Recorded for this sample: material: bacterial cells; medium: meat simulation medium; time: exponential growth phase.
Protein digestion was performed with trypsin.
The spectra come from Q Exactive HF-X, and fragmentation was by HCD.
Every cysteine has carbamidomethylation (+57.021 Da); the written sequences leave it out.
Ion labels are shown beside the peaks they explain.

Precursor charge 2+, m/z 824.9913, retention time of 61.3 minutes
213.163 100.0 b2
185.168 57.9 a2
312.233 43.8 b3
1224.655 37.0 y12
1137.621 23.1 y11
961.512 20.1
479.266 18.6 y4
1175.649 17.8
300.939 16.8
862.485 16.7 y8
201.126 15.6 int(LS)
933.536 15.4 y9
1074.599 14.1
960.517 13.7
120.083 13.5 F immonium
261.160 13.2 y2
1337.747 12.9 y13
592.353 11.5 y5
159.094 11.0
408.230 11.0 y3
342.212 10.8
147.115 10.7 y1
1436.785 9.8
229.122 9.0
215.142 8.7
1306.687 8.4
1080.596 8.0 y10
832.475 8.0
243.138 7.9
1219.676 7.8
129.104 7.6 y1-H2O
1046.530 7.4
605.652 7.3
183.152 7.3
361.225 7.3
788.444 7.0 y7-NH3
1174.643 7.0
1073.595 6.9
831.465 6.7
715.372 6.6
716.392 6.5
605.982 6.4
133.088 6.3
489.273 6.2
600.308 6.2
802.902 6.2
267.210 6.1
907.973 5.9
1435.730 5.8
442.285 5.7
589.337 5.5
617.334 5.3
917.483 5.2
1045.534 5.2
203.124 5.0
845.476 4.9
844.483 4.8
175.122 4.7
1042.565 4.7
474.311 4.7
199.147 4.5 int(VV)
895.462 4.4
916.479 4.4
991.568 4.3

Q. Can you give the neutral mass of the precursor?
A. The calculation (m/z − 1.00728) × 2 returns 1647.968 Da.

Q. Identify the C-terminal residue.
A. Lysine, K.

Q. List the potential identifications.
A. {"IVVLSGFAGNVLAFNK": 0.99}
Likely also present: VLEMTIEELDLSVR/2 at m/z 823.95, with y1 (175.122) | y3 (361.225) | y4 (474.311) | y5 (589.337) | y7 (831.465) | y8 (960.517) | y9 (1073.595) | y10 (1174.643)